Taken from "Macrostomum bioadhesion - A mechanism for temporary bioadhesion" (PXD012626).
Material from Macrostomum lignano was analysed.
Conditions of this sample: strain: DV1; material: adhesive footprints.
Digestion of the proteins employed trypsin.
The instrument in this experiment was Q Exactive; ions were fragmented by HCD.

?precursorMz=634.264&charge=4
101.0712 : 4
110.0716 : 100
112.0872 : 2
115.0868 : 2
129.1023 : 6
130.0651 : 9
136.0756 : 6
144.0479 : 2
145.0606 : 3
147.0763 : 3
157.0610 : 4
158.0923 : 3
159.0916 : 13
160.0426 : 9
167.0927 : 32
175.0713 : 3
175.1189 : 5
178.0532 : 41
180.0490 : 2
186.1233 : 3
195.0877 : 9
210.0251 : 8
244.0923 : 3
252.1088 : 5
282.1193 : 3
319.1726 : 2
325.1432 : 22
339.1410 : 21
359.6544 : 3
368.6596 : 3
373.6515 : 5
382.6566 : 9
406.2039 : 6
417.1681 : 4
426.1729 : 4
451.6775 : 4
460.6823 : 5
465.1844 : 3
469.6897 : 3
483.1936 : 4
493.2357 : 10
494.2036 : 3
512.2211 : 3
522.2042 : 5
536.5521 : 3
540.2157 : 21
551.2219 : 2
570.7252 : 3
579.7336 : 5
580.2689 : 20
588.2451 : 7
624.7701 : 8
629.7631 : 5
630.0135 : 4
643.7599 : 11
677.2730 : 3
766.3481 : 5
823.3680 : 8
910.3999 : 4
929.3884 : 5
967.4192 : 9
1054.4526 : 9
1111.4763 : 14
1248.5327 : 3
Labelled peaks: immonium Q 101.0712; immonium H 110.0716; immonium R-NH3 112.0872; immonium Y 136.0756; int. GS 145.0606; int. SS-CO 147.0763; int. SS-H2O 157.0610; y1-NH3 158.0923; immonium W 159.0916; a1 167.0927; int. SS 175.0713; y1 175.1189; b1 195.0877; b2 252.1088; int. SGH 282.1193; y3 319.1726; b3 339.1410; b8-H2O++ 373.6515; b8++ 382.6566; y4 406.2039; b9-H2O++ 417.1681; b9++ 426.1729; b10-H2O++ 460.6823; b5-H2O 465.1844; b10++ 469.6897; b5 483.1936; y5 493.2357; b15+++ 494.2036; a6 512.2211; b6-H2O 522.2042; b6 540.2157; b11++ 551.2219; b12-H2O++ 570.7252; b12++ 579.7336; y6 580.2689; y13++ 624.7701; prec-H2O++++ 629.7631; prec-NH3++++ 630.0135; b13++ 643.7599; b7 677.2730; y7 766.3481; y8 823.3680; y9 910.3999; y19++ 929.3884; y10 967.4192; y11 1054.4526; y12 1111.4763; y13 1248.5327
Candidate: [Carbamidomethyl]-HGSGSGHSSSYGQHGSGSGWSSSSGR [about even, 60%] or H[Carbamidomethyl]GSGSGHSSSYGQHGSGSGWSSSSGR [less likely, 10%]
Neutral mass: 2533.027 Da